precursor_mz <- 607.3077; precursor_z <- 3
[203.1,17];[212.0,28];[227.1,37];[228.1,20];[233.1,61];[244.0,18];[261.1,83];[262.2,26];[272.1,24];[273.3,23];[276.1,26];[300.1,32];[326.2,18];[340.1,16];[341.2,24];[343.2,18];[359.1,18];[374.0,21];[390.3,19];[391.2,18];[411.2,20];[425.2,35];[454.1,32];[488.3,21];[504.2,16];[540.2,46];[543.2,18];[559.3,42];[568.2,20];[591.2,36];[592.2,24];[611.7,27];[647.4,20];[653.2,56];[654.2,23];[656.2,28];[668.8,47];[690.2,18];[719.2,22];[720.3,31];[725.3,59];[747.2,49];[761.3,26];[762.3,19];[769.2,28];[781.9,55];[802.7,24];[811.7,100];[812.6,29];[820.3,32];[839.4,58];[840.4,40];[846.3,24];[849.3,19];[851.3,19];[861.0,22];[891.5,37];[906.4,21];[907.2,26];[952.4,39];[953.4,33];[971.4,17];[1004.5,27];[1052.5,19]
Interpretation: MAPNNQLVIWLDYDK
Confidence: 0.99
PTMs: none
Formula: C83H126N20O24S
Precursor mass error: +2.1 ppm
Share of listed intensity explained: 23%
Bonds covered: 9 of 14
From protein: Protein translocase subunit SecDF (secDF, O32047)
Residues: 167-181
Protein's organism: Bacillus subtilis
Order not shown by the fragments: M1-A2, N4-Q6, Y13-K15
Peak identities: 839.4 y6, 653.2 y5, 540.2 y4, 840.4 y6+i, 952.4 y7, 425.2 y3, 300.1 b3, 769.2 b7, 656.2 b6, 272.1 a3, 654.2 y5+i, 244.0 y2-H2O, 203.1 b2

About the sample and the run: The sample was taken from Bacillus subtilis subsp. subtilis NCIB 3610 = ATCC 6051 = DSM 10. Sample details: strain: NCIB 3610; material: pellicle biofilm cells; time: 28 h. The proteins were cleaved with trypsin. MS2 fragmentation method: HCD. Low-resolution MS/MS; allow 0.5 m/z on fragment masses.